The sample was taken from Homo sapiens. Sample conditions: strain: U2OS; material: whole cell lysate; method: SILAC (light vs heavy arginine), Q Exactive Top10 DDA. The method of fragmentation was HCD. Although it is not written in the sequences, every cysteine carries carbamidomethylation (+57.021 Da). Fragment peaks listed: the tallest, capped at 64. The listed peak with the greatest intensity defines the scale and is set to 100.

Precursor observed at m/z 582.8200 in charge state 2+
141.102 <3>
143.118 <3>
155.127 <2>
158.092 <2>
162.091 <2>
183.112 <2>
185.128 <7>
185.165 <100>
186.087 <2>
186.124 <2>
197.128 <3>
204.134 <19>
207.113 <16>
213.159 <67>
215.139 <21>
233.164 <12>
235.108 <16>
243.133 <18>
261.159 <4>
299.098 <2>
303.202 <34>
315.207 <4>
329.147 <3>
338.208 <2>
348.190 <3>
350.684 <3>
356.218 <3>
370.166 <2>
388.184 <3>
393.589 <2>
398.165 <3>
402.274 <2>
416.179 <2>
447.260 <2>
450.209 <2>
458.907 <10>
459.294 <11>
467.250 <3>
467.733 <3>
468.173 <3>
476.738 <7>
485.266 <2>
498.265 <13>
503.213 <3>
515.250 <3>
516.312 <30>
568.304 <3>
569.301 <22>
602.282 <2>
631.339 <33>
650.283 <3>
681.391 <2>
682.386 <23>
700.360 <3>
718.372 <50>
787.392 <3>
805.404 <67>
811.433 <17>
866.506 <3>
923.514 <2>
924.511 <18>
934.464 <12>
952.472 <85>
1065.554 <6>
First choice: VLFSSN(+0.98)GGVVKG
ID confidence: 90%
Chemical formula: C52H85N13O17
Theoretical neutral mass: 1163.6186 Da
Error: +5.8 ppm
Bonds covered: 10 of 11
Source protein: Polypyrimidine tract-binding protein 1 (PTBP1, P26599)
Measured neutral mass: 1163.625 Da
Explained peaks: y2 at 204.134; y3 at 303.202; y4 at 402.274; y5 at 459.294; y6 at 516.312; y7 at 631.339; y8 at 718.372; y9 at 805.404; y10 at 952.472; y10^2+ at 476.738; y11 at 1065.554; b2 at 213.159; b4 at 447.260; y2-H2O at 186.124; y8-H2O at 700.360; y8-H2O^2+ at 350.684; y9-H2O at 787.392; y10-H2O at 934.464; y10-H2O^2+ at 467.733; a2 at 185.165; internal FS-CO at 207.113; internal LF-CO at 233.164; internal FS at 235.108; internal LF at 261.159; internal N(+0.98)GGV at 329.147; internal LFS at 348.190